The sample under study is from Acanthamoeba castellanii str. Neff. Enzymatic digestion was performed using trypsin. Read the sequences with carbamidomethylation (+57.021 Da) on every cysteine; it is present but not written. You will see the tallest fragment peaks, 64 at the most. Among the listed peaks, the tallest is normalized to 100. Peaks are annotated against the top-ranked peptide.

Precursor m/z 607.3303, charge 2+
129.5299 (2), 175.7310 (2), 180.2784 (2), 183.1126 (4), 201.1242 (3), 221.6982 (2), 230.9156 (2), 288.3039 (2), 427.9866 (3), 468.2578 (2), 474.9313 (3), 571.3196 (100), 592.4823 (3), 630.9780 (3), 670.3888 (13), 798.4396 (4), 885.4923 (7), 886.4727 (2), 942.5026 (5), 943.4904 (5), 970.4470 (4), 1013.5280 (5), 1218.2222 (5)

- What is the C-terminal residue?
  Arginine, R.

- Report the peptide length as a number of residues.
  Number of residues: 12.

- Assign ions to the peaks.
  183.1126: b2-H2O+, 201.1242: b2+, 571.3196: y5+, 670.3888: y6+, 798.4396: y7+, 885.4923: y8+, 942.5026: y9+, 1013.5280: y10+

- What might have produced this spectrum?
  LSAGSQVPPTTR
Posterior probability: 99%
Competing matches: none found

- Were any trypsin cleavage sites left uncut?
  Missed cleavages: none.

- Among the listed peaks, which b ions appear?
  b2.

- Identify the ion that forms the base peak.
  m/z 571.3196 is identified as y5+, representing the last 5 residues (PPTTR), charge 1+.

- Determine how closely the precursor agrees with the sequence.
  The calculated value is m/z 607.3304, and the resulting error is -0.2 ppm.